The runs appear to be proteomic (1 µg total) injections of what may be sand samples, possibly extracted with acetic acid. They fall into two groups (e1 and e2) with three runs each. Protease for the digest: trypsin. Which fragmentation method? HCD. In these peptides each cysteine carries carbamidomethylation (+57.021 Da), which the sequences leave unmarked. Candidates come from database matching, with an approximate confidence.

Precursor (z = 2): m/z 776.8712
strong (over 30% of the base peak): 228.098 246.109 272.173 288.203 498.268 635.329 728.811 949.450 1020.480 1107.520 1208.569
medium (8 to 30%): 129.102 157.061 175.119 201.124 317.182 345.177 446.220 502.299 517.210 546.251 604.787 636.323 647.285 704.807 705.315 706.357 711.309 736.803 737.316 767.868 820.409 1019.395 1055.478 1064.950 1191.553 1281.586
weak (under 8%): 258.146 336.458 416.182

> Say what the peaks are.
y1 (175.119), y2 (272.173), y4 (498.268), y5 (635.329), y6 (706.357), y7 (820.409), y8 (949.450), y9 (1020.480), y10 (1107.520), y11 (1208.569), y11^2 (604.787), b3 (246.109), b4 (345.177), b11 (1055.478), b2-H2O (157.061), b3-H2O (228.098), a4 (317.182), precursor-H2O^2 (767.868), VT internal (201.124), SAV internal (258.146)

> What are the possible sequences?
{"SSAVTSAENAHPEPR": 0.99}

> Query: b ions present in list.
b3, b4 and b11.

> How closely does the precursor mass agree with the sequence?
m/z (calc) = 776.8712; error = +0.1 ppm.